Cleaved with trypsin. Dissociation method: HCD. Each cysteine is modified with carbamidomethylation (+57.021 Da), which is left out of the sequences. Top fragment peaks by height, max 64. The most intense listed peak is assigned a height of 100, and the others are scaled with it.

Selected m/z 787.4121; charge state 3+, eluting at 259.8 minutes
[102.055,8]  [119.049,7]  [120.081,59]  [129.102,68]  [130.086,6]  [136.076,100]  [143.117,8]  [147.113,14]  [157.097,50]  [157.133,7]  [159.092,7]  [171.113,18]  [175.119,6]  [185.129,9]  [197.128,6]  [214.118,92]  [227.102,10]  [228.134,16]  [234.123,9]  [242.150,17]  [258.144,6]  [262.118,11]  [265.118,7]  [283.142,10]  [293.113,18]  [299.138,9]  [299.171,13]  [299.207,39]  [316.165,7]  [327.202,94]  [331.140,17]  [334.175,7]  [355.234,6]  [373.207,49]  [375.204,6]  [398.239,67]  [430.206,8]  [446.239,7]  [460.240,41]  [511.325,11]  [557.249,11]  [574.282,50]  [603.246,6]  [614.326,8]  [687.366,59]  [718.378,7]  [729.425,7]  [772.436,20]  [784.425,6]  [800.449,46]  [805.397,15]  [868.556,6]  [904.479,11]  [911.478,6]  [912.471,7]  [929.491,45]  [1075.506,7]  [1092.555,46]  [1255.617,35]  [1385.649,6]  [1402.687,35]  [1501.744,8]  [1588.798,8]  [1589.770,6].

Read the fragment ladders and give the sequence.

A precursor at m/z 787.4121 with charge 3+ means a neutral mass of 2359.214 Da.

For the y series, read from the C-terminus and start from water plus a proton (19.018):
y1 147.113: +128.095 = K
y3 373.207: +226.094 = possibly E + P (order not shown)
y4 460.240: +87.033 = S
y5 574.282: +114.042 = N
y6 687.366: +113.084 = L/I
y7 800.449: +113.083 = L/I
y8 929.491: +129.042 = E
y9 1092.555: +163.064 = Y
y10 1255.617: +163.062 = Y
y11 1402.687: +147.070 = F
y12 1501.744: +99.057 = V
From the last y ion to the whole peptide (MH+): 858.48 = residues not identified by this step

From a start of one proton (1.007), the b ions read from the N-terminal end:
b? 157.097: +156.090 = possibly R, or G + V (order not shown)
b? 214.118: +57.021 = G
b? 327.202: +113.084 = L/I
b? 398.239: +71.037 = A
b? 511.325: +113.086 = L/I
b? 772.436: +261.111 = possibly F + N (order not shown)

Between the cleavages of b 772.436 and y 1501.744, by the precursor mass: 87.05 = S

Together the steps give <gap 156.090>GLAL<gap 261.111>SVFYYELLNS<gap 226.094>K, with each open stretch written as its mass. Leu and Ile weigh the same, so both are written L.

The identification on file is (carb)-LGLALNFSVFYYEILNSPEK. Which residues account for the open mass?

(carb)-L accounts for the 156.090 gap (calc. 156.090).
NF accounts for the 261.111 gap (calc. 261.111).
PE accounts for the 226.094 gap (calc. 226.095).
Peptide mass: 2359.210 Da (calculated).

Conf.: 0.99
Identified fragments: imm Y = 136.076 | b(3) = 327.202 | b(2) = 214.118 | a(1) = 129.102 | b(4) = 398.239 | y(6) = 687.366 | imm F = 120.081 | y(5) = 574.282 | b(1) = 157.097 | y(3) = 373.207 | y(9) = 1092.555 | y(7) = 800.449 | y(8) = 929.491 | y(4) = 460.240 | a(3) = 299.207 | y(10) = 1255.617 | y(11) = 1402.687 | b(7) = 772.436 | internal GL = 171.113 | internal YE = 293.113 | internal GLA = 242.150 | internal LN = 228.134 | y(1) = 147.113 | internal ALN = 299.171 | internal NF = 262.118 | b(5) = 511.325 | internal PE = 227.102 | internal NF-28 = 234.123 | internal LA = 185.129 | internal GL-28 = 143.117 | y(13) = 1588.798 | y(12) = 1501.744 | imm E = 102.055 | internal ALNF = 446.239 | internal LA-28 = 157.133 | internal FSV = 334.175 | y(8)-17 = 912.471 | internal FSV-18 = 316.165 | internal YE-28 = 265.118 | y(2)-18 = 258.144 | internal GLAL = 355.234 | y(11)-17 = 1385.649 | y(1)-17 = 130.086 | y(8)-18 = 911.478 | internal FYYE = 603.246 | internal LNF = 375.204